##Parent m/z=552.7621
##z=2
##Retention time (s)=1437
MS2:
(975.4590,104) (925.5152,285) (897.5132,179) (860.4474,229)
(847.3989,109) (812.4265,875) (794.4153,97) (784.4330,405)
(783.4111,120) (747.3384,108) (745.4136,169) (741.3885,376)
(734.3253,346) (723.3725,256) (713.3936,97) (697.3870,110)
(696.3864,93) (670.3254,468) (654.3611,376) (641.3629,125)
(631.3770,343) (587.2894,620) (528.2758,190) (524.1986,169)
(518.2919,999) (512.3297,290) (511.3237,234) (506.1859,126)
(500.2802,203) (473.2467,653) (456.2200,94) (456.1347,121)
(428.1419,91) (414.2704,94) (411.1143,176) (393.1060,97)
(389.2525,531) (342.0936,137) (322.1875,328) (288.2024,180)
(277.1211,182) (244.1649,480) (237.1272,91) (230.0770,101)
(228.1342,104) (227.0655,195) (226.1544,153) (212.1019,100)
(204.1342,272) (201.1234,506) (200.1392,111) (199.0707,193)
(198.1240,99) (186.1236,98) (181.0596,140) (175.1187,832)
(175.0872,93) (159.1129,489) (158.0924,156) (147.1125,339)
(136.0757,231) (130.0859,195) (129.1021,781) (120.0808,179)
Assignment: EDDNIETIR
Probability correct: 99%
Close rivals: none close
Modifications: none; Mass error: +0.1 ppm; Bonds covered: 7 of 8; Neutral mass: 1103.510 Da; Residues whose order the peaks leave open: E1-D2
Explained peaks: 158.09 y1-NH3; 175.12 y1; 227.07 b2-H2O; 288.20 y2; 342.09 b3-H2O; 389.25 y3; 456.13 b4-H2O; 500.28 y4-H2O; 518.29 y4; 631.38 y5; 745.41 y6; 860.45 y7

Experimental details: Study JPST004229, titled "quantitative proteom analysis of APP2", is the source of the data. The material is from Arabidopsis thaliana. The peptides result from digestion with trypsin. MS instrument: Orbitrap Exploris 480 | fragmentation: HCD.